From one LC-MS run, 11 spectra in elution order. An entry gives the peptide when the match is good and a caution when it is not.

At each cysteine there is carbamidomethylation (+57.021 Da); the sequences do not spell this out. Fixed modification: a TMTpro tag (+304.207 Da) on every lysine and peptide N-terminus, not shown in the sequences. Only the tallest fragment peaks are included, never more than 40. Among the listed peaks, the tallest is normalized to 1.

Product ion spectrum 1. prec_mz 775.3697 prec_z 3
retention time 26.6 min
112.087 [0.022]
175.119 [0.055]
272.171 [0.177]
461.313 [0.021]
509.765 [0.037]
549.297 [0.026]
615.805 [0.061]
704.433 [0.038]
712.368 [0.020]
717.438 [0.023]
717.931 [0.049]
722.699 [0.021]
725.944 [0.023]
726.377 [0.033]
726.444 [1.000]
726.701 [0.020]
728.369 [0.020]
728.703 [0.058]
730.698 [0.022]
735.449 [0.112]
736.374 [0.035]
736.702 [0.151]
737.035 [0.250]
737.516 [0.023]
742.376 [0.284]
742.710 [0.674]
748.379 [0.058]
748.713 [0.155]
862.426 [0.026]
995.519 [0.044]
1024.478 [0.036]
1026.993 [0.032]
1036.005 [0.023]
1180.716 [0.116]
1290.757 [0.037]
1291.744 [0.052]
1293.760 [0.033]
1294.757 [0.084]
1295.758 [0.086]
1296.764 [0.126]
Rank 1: RHCAPS(ph)PDRSPELSSSR at M+1
Reliability: very likely, 90%
PTMs: phosphorylation on S6
Share of listed intensity explained: 30%
Protein: RNA-binding protein 15 (RBM15, Q96T37)
Residues whose order the peaks leave open: H2-S6, P7-D8, S10-E12, L13-S16
Fragment matches: 742.71: precursor-H3PO4+++ M+1, 742.38: precursor-H3PO4+++, 615.81: y11++, 175.12: y1+, 995.52: b6-H3PO4+, 509.77: y9++, 549.30: y5+, 862.43: y8+, 112.09: Imm-R-NH3, 461.31: b1+

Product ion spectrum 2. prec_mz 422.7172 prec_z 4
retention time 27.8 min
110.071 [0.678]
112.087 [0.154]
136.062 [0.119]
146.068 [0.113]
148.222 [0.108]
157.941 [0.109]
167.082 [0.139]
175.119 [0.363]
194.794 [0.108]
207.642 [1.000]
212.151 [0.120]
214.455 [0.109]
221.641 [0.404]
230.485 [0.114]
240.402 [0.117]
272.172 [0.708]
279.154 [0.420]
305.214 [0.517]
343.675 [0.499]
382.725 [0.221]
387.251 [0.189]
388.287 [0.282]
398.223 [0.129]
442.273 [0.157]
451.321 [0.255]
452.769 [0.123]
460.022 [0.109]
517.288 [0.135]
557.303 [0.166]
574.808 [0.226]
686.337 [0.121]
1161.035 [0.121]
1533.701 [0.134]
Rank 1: HDEMKS(ph)PR
Reliability: near certain, 99%
PTMs: phosphorylation on S6
Share of listed intensity explained: 60%
Protein: Thyroid hormone receptor-associated protein 3 (THRAP3, Q9Y2W1)
Residues whose order the peaks leave open: M4-S6
Fragment matches: 272.17: y2+, 110.07: Imm-H, 305.21: whole tag, 343.68: b3++, 279.15: b2++, 221.64: b1++, 175.12: y1+, 574.81: y7-H3PO4++, 387.25: y4-H3PO4++, 557.30: b2+, 442.27: b1+, 112.09: Imm-R-NH3, 517.29: y6-H3PO4++, 398.22: precursor-H3PO4++++, 452.77: y5-H3PO4++, 686.34: b3+

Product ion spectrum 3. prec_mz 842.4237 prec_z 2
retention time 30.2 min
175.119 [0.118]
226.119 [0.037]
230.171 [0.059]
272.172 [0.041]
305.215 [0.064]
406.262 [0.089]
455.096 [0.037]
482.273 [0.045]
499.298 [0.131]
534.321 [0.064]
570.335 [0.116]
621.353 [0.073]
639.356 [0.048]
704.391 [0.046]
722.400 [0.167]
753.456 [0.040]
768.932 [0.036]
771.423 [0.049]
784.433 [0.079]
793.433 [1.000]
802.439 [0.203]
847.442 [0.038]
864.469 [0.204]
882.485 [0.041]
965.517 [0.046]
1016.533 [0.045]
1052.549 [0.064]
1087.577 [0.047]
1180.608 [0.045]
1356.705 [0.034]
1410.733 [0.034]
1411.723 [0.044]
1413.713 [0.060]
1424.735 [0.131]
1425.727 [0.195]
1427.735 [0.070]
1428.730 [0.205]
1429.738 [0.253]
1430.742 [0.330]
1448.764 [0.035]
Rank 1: TQSTPQS(ph)APQVR
Reliability: near certain, 99%
PTMs: phosphorylation on S7
Share of listed intensity explained: 55%
Protein: Ras GTPase-activating protein nGAP (RASAL2, Q9UJF2)
Residues whose order the peaks leave open: P5-S7, P9-V11
Fragment matches: 793.43: precursor-H3PO4++, 864.47: y8-H3PO4+, 722.40: b4+, 499.30: y4+, 175.12: y1+, 570.34: y5+, 406.26: b1+, 621.35: b3+, 1052.55: y10-H3PO4+, 534.32: b2+, 305.22: whole tag, 639.36: y6-H3PO4+, 1087.58: b8-H3PO4+, 965.52: y9-H3PO4+, 704.39: b4-H2O+, 1180.61: y11-H3PO4+, 482.27: y4-NH3+, 1016.53: b7-H3PO4+, 226.12: int. PQ

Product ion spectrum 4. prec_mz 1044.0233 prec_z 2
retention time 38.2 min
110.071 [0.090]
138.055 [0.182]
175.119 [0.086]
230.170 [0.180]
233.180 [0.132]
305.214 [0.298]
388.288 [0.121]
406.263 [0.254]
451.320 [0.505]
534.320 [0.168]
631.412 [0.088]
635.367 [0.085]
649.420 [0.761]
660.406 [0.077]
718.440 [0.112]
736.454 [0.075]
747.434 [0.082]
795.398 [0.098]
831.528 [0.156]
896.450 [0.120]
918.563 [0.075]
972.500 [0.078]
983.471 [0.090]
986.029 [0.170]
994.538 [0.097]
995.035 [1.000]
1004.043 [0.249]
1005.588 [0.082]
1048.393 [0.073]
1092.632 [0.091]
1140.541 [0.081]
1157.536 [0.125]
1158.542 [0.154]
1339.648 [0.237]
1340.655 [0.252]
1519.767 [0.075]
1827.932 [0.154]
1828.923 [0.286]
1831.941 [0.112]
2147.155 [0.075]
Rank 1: TQTCTSSSLS(ph)PTK at M+1
Reliability: near certain, 98%
PTMs: phosphorylation on S10
Share of listed intensity explained: 66%
Protein: E3 ubiquitin-protein ligase TRIM8 (TRIM8, Q9BZR9)
Residues whose order the peaks leave open: L9-S10, P11-T12
Fragment matches: 995.04: precursor-H3PO4++ M+1, 649.42: y3+, 451.32: y1+, 305.21: whole tag, 406.26: b1+, 1340.66: b10-H3PO4+ M+1, 1339.65: b10-H3PO4+, 534.32: b2+, 831.53: y5-H3PO4+, 1158.54: b8+ M+1, 1157.54: b8+, 896.45: b5+, 718.44: y4-H3PO4+, 795.40: b4+, 994.54: precursor-H3PO4++, 983.47: b6+, 631.41: y3-H2O+, 635.37: b3+, 1005.59: y7-H3PO4+, 918.56: y6-H3PO4+

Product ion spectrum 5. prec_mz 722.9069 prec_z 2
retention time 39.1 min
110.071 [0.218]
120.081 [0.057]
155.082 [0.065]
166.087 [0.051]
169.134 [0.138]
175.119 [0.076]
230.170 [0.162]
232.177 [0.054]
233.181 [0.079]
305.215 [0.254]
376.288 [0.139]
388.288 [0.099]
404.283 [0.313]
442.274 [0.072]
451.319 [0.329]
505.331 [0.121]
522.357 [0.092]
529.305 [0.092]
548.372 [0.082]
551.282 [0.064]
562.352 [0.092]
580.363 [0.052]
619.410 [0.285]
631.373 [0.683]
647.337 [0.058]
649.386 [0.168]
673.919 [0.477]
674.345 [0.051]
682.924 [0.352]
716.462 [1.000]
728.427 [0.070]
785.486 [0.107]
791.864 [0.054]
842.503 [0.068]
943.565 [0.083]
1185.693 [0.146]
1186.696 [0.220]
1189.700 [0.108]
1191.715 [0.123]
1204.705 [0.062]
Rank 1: VTGS(ph)PPAK
Reliability: near certain, 99%
PTMs: phosphorylation on S4
Share of listed intensity explained: 59%
Protein: Zinc finger protein 217 (ZNF217, O75362)
Residues whose order the peaks leave open: none
Fragment matches: 716.46: y4+, 631.37: b4-H3PO4+, 673.92: precursor-H3PO4++, 451.32: y1+, 404.28: b1+, 619.41: y3+, 305.22: whole tag, 376.29: a1+, 505.33: b2+, 785.49: y5-H3PO4+, 562.35: b3+, 522.36: y2+, 728.43: b5-H3PO4+, 842.50: y6-H3PO4+

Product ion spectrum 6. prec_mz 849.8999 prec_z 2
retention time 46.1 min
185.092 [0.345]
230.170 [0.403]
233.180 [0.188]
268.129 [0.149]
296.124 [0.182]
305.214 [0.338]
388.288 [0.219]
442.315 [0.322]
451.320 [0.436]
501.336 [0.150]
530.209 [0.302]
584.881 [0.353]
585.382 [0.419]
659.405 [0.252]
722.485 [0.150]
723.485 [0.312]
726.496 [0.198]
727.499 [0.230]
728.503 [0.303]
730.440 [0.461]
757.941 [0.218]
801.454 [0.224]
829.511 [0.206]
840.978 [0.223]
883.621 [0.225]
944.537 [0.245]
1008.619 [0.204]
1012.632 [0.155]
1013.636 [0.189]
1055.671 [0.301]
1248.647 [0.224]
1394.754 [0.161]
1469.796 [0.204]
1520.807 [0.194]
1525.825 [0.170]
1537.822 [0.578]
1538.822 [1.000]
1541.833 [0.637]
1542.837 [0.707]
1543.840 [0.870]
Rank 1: PVSAAVDANASES(ph)P
Reliability: likely, 75%
Other contenders: PVSAAVDANAS(ph)ESP (long shot, 5%); other (long shot, 20%)
The doubt is over which residue is modified.
Fragment matches, taking the likeliest candidate: 730.44: b5+, 185.09: y2-H3PO4+, 305.21: whole tag, 659.41: b4+, 944.54: b7+, 829.51: b6+, 501.34: b2+

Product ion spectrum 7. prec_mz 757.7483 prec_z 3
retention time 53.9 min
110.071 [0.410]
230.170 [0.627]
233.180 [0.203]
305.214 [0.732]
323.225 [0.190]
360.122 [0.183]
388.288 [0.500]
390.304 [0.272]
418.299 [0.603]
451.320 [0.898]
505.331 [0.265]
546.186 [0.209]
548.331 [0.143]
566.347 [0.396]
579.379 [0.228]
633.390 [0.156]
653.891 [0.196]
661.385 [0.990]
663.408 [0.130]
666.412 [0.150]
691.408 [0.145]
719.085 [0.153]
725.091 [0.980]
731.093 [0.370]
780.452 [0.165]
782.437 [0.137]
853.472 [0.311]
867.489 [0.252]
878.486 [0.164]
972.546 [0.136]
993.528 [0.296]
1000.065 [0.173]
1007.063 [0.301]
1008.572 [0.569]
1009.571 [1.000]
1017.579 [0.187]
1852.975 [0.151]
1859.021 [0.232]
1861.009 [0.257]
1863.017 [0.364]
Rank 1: LSWGKGS(ph)SGGSGAK
Reliability: near certain, 98%
PTMs: phosphorylation on S7
Share of listed intensity explained: 39%
Protein: Eukaryotic translation initiation factor 4 gamma 1 (EIF4G1, Q04637)
Residues whose order the peaks leave open: G4-S7, G12-A13
Fragment matches: 725.09: precursor-H3PO4+++, 451.32: y1+, 305.21: whole tag, 418.30: b1+, 993.53: y9-H3PO4+, 390.30: a1+, 505.33: b2+, 867.49: y7+, 579.38: y3+, 653.89: b7-H3PO4++, 780.45: y6+, 878.49: y13-H3PO4++, 666.41: y4+, 691.41: b3+

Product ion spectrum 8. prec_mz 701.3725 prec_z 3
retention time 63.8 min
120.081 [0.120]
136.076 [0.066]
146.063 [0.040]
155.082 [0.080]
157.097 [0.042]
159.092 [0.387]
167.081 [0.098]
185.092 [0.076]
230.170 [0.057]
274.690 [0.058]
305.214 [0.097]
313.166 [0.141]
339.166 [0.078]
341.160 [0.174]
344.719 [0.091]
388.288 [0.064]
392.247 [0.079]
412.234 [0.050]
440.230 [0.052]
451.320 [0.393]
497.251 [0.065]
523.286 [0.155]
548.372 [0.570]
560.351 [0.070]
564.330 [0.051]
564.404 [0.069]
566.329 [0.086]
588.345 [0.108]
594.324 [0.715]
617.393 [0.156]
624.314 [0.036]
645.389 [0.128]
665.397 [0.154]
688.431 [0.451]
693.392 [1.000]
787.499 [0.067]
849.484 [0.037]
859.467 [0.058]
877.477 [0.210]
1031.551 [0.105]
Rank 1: SMAVPSPGWVAS(ph)PK
Reliability: near certain, 99%
PTMs: phosphorylation on S12
Share of listed intensity explained: 85%
Protein: B-cell CLL/lymphoma 9-like protein (BCL9L, Q86UU0)
Residues whose order the peaks leave open: P5-S6, P7-G8, W9-S12
Fragment matches: 693.39: b4+, 594.32: b3+, 548.37: y2+, 688.43: y4-H3PO4+, 451.32: y1+, 159.09: Imm-W, 877.48: b6+, 341.16: int. PGW, 617.39: y3-H3PO4+, 523.29: b2+, 665.40: a4+, 1031.55: b8+, 167.08: int. PS-H2O, 305.21: whole tag, 344.72: y4-H3PO4++, 566.33: a3+, 155.08: int. PG, 392.25: b1+, 339.17: int. PSPG, 185.09: int. PS, 787.50: y5-H3PO4+, 859.47: b6-H2O+, 274.69: y2++, 440.23: int. PGWV, 564.33: y8-H3PO4++, 157.10: int. PS-CO, 849.48: a6+, 624.31: int. PSPGWV

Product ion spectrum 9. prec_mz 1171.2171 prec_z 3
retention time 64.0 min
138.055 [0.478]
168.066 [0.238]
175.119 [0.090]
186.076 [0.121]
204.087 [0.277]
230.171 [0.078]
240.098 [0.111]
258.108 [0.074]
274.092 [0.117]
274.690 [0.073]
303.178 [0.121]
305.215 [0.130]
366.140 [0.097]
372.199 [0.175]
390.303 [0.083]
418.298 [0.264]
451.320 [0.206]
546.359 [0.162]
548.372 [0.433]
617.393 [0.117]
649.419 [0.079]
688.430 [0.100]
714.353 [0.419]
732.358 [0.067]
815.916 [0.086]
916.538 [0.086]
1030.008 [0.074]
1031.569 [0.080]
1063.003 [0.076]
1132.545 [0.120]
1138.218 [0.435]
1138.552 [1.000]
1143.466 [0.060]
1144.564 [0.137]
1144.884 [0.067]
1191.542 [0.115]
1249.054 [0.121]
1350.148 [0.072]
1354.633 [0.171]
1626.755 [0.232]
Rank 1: LQAALDDEEAGGRPAMEPGNGSLDLGGDS(ph)AGR at M+1
Reliability: very likely, 90%
PTMs: phosphorylation on S29
Share of listed intensity explained: 58%
Protein: Heterogeneous nuclear ribonucleoprotein U (HNRNPU, Q00839)
Residues whose order the peaks leave open: L5-D6, E8-R13, P14-E17, P18-D24, L25-S29, A30-G31
Fragment matches: 1138.55: precursor-H3PO4+++ M+1, 1138.22: precursor-H3PO4+++, 714.35: y8-H3PO4+, 418.30: b1+, 372.20: y4-H3PO4+, 1354.63: y15-H3PO4+, 546.36: b2+, 305.22: whole tag, 303.18: y3+, 1249.05: y26-H3PO4++, 617.39: b3+, 1191.54: y25-H3PO4++, 240.10: int. EAG-H2O, 688.43: b4+, 175.12: y1+, 815.92: b13++, 916.54: b6+, 390.30: a1+, 1031.57: b7+, 1030.01: b17++, 258.11: int. EAG, 1350.15: b24++

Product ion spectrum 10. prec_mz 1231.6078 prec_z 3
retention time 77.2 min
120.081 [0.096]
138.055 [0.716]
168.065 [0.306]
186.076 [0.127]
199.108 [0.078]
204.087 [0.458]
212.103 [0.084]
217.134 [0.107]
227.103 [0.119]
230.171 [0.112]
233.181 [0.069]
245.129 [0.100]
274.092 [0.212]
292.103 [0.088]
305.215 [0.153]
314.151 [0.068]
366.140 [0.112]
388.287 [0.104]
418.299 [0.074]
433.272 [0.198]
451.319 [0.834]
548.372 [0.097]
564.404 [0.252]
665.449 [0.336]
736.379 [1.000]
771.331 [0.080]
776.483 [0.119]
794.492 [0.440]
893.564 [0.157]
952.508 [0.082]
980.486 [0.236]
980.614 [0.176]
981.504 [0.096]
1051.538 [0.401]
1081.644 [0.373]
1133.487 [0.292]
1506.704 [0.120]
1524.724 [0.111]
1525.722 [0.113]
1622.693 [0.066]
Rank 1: QSTDPFATS(ph)STDPFSAANNSSITSVETLK at M+1
Reliability: long shot, 35%
Other contenders: QSTDPFATSS(ph)TDPFSAANNSSITSVETLK at M+1 (long shot, 20%); QSTDPFAT(ph)SSTDPFSAANNSSITSVETLK at M+1 (long shot, 15%); QSTDPFATSST(ph)DPFSAANNSSITSVETLK at M+1 (long shot, 10%); other (long shot, 20%)
The doubt is over which residue is modified.
Fragment matches, taking the likeliest candidate: 736.38: b4+, 451.32: y1+, 794.49: y4+, 1051.54: b7+, 1081.64: y7+, 665.45: y3+, 564.40: y2+, 433.27: b1+, 893.56: y5+, 305.22: whole tag, 776.48: y4-H2O+, 1525.72: b12-H3PO4+ M+1, 1524.72: b12-H3PO4+, 217.13: int. PF-CO, 245.13: int. PF, 120.08: Imm-F, 1622.69: b12+

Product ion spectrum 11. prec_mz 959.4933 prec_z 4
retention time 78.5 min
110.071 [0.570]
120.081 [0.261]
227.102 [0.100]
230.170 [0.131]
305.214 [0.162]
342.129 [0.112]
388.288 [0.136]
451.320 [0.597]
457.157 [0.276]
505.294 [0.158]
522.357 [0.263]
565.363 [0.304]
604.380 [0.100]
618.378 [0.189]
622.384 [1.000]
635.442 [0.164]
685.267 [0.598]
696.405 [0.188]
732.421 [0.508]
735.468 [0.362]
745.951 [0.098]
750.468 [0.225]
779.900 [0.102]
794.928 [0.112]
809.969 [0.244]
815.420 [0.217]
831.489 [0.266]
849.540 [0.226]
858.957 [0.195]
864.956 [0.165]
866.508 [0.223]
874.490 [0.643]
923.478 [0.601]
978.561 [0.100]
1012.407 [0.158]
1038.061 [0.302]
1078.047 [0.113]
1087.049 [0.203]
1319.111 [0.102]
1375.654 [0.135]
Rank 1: EALNVFGNDYDTEDGTGVRDYIHVVDLAK at M+1
Reliability: likely, 70%
Other contenders: EALNVFGN(deam)DYDTEDGTGVRDYIHVVDLAK (long shot, 15%)
The 1 Da shift has two readings: isotope or deamidation.
Protein: UDP-glucose 4-epimerase (GALE, Q14376)
Fragment matches, taking the likeliest candidate: 451.32: y1+, 110.07: Imm-H, 732.42: b4+, 831.49: b5+, 522.36: y2+, 120.08: Imm-F, 849.54: y5+, 750.47: y4+, 866.51: y12++, 618.38: b3+, 635.44: y3+, 305.21: whole tag, 505.29: b2+, 978.56: b6+

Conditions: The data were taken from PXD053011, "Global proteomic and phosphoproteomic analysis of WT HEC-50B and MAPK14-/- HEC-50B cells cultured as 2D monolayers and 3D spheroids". The sample originates from Homo sapiens. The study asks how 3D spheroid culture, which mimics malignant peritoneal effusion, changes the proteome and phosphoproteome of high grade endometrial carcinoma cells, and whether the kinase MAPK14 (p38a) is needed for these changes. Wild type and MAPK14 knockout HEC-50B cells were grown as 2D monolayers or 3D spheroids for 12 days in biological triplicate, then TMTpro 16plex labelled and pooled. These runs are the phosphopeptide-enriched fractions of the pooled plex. Conditions of this sample: strain: HEC-50B; material: cells; time: 12 days culture; extract: phosphopeptides (Fe-NTA enrichment); mixed conditions: wild type and MAPK14 knockout, 2D monolayer and 3D spheroid; fraction: 1. The proteins underwent trypsin digestion. Spectra from Orbitrap Exploris 480, fragmentation method HCD.